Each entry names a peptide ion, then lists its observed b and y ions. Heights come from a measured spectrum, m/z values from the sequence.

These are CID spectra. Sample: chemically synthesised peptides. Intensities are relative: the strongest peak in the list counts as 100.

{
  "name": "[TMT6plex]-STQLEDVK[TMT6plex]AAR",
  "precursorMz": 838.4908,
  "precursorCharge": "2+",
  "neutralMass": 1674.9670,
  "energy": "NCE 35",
  "x": [317.193, 387.263, 418.250, 444.777, 546.308, 659.393, 674.451, 680.398, 715.916, 751.435, 773.519, 788.435, 888.546, 903.462, 1002.531, 1017.589, 1130.673, 1258.732, 1359.779, 1430.826, 1501.863],
  "i": [6, 3, 5, 1, 12, 10, 8, 14, 10, 15, 100, 21, 18, 89, 5, 12, 11, 4, 13, 4, 10],
  "ion": ["y3", "y5++", "b2", "y6++", "b3", "b4", "y4", "b8++", "b9++", "b10++", "y5", "b5", "y6", "b6", "b7", "y7", "y8", "y9", "y10", "b9", "b10"]
}

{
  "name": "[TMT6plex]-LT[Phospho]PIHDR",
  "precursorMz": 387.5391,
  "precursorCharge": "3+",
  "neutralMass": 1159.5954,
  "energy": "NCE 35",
  "x": [175.119, 214.106, 270.648, 290.146, 319.174, 343.254, 427.205, 436.236, 493.749, 524.268, 540.289, 621.321, 637.342, 734.405],
  "i": [24, 51, 5, 15, 100, 5, 99, 6, 12, 18, 6, 4, 4, 11],
  "ion": ["y1", "y3++", "y4++", "y2", "y5++", "b1", "y3", "b5++", "b6++", "b2", "y4", "b3", "y5", "b4"]
}

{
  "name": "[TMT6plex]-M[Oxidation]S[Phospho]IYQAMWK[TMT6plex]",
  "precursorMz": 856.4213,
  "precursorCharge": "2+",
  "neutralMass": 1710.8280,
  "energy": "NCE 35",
  "x": [376.276, 377.206, 382.720, 446.749, 528.281, 544.204, 562.355, 584.823, 657.288, 693.396, 764.433, 820.351, 892.491, 948.410, 1019.447, 1055.555, 1150.488, 1168.639, 1335.637, 1336.567],
  "i": [96, 23, 25, 42, 15, 11, 45, 4, 7, 45, 87, 41, 38, 21, 26, 100, 22, 69, 16, 27],
  "ion": ["y1", "b1", "y4++", "y5++", "y6++", "b2", "y2", "y7++", "b3", "y3", "y4", "b4", "y5", "b5", "b6", "y6", "b7", "y7", "y8", "b8"]
}

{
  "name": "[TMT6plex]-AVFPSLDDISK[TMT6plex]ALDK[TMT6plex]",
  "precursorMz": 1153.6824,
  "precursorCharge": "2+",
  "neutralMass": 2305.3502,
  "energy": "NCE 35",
  "x": [376.276, 400.276, 491.303, 547.344, 604.387, 616.903, 644.397, 674.416, 675.424, 731.930, 788.472, 816.474, 844.513, 851.993, 880.514, 908.535, 954.048, 959.540, 966.048, 1003.582, 1032.682, 1074.567, 1119.714, 1187.651, 1232.798, 1274.683, 1347.825, 1462.852, 1575.936, 1631.941, 1662.968, 1702.978, 1760.021, 1816.062, 1907.089, 1931.089],
  "i": [38, 17, 6, 40, 6, 13, 2, 9, 7, 8, 2, 6, 12, 4, 33, 5, 32, 51, 100, 40, 14, 96, 21, 2, 44, 4, 53, 13, 10, 11, 11, 12, 92, 11, 27, 72],
  "ion": ["y1", "b2", "y2", "b3", "y3", "y7++", "b4", "y8++", "y4", "y9++", "y10++", "b11++", "b6", "b12++", "y12++", "b13++", "y13++", "b7", "b14++", "y14++", "y5", "b8", "y6", "b9", "y7", "b10", "y8", "y9", "y10", "b11", "y11", "b12", "y12", "b13", "y13", "b14"]
}

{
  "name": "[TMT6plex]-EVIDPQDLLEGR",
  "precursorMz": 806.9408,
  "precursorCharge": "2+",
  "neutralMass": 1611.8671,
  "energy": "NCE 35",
  "x": [232.140, 359.213, 361.183, 458.281, 571.365, 578.304, 587.351, 686.392, 702.378, 783.445, 911.504, 927.489, 1026.531, 1042.516, 1139.615, 1155.600, 1252.699, 1254.669, 1381.741, 1438.763],
  "i": [1, 11, 1, 9, 7, 1, 21, 100, 3, 7, 2, 100, 14, 6, 2, 4, 1, 5, 4, 3],
  "ion": ["y2", "b1", "y3", "b2", "b3", "y10++", "y5", "b4", "y6", "b5", "b6", "y8", "b7", "y9", "b8", "y10", "b9", "y11", "b10", "b11"]
}

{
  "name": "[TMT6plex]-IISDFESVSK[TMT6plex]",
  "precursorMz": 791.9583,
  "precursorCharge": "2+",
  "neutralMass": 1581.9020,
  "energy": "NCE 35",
  "x": [343.254, 376.276, 456.338, 463.308, 543.370, 562.376, 649.408, 658.397, 805.466, 925.519, 934.508, 1021.540, 1040.546, 1120.609, 1127.578, 1207.641, 1240.662],
  "i": [32, 15, 28, 33, 11, 16, 48, 100, 7, 89, 34, 14, 12, 12, 44, 8, 55],
  "ion": ["b1", "y1", "b2", "y2", "b3", "y3", "y4", "b4", "b5", "y6", "b6", "b7", "y7", "b8", "y8", "b9", "y9"]
}

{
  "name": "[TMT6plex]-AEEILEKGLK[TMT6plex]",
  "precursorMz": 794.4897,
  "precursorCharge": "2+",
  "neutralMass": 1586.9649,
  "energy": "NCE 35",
  "x": [301.207, 376.276, 402.263, 430.250, 458.805, 489.360, 515.347, 521.803, 546.381, 550.313, 559.292, 579.868, 606.855, 644.390, 672.377, 674.476, 785.461, 914.503, 916.603, 1029.687, 1042.598, 1099.620, 1158.729, 1212.704],
  "i": [6, 55, 4, 18, 5, 12, 7, 4, 34, 2, 2, 3, 6, 12, 52, 38, 100, 28, 32, 3, 22, 5, 16, 32],
  "ion": ["b1", "y1", "y5++", "b2", "y6++", "y2", "y7++", "b7++", "y3", "b8++", "b3", "y8++", "b9++", "y9++", "b4", "y4", "b5", "b6", "y6", "y7", "b7", "b8", "y8", "b9"]
}

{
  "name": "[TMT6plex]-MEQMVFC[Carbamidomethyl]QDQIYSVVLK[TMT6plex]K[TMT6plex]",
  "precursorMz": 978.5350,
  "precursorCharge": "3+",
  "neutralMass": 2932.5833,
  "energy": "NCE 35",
  "x": [361.211, 367.270, 376.276, 423.812, 473.347, 490.253, 522.881, 566.397, 618.312, 647.929, 704.471, 733.534, 749.352, 768.500, 826.013, 846.618, 848.421, 890.043, 945.686, 970.058, 995.489, 1043.592, 1044.755, 1093.126, 1131.786, 1155.520, 1158.647, 1222.676, 1279.665, 1283.578, 1287.197, 1294.850, 1398.605, 1407.934, 1526.664, 1535.993, 1639.748, 1651.019, 1802.811],
  "i": [4, 2, 19, 5, 48, 14, 5, 10, 21, 20, 5, 33, 40, 38, 9, 48, 100, 5, 62, 2, 52, 36, 24, 16, 36, 20, 11, 12, 29, 8, 12, 48, 25, 7, 10, 3, 7, 2, 3],
  "ion": ["b1", "y2++", "y1", "y3++", "y4++", "b2", "y5++", "y6++", "b3", "y7++", "y8++", "y2", "b4", "y9++", "y10++", "y3", "b5", "y11++", "y4", "y12++", "b6", "y13++", "y5", "y14++", "y6", "b7", "y15++", "y16++", "b17++", "b8", "y17++", "y7", "b9", "y8", "b10", "y9", "b11", "y10", "b12"]
}

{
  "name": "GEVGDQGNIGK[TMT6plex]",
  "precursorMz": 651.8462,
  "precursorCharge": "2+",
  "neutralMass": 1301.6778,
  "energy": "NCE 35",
  "x": [286.140, 376.276, 423.256, 433.297, 458.188, 480.769, 509.280, 546.381, 558.814, 586.247, 623.335, 660.424, 717.446, 757.311, 845.504, 870.395, 927.417, 960.531, 1017.553],
  "i": [2, 12, 3, 100, 4, 2, 6, 23, 37, 10, 1, 10, 34, 5, 11, 22, 4, 4, 6],
  "ion": ["b3", "y1", "y6++", "y2", "b5", "y7++", "y8++", "y3", "y9++", "b6", "y10++", "y4", "y5", "b8", "y6", "b9", "b10", "y7", "y8"]
}

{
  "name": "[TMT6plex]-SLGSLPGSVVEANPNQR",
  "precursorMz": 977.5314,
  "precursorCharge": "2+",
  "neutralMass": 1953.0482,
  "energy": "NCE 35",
  "x": [317.202, 430.286, 487.308, 514.273, 557.286, 574.340, 628.316, 687.424, 699.353, 784.477, 828.396, 841.498, 927.464, 928.530, 1026.533, 1027.599, 1113.565, 1126.667, 1170.586, 1255.710, 1267.639, 1326.747, 1380.723, 1440.790, 1467.755, 1524.776, 1637.861, 1779.944],
  "i": [3, 6, 9, 10, 2, 34, 6, 41, 21, 1, 7, 2, 11, 8, 4, 7, 3, 7, 5, 15, 100, 6, 7, 13, 5, 11, 5, 2],
  "ion": ["b1", "b2", "b3", "y4", "y10++", "b4", "y5", "b5", "y6", "b6", "y7", "b7", "y8", "b8", "y9", "b9", "y10", "b10", "y11", "b11", "y12", "b12", "y13", "b13", "y14", "y15", "y16", "b16"]
}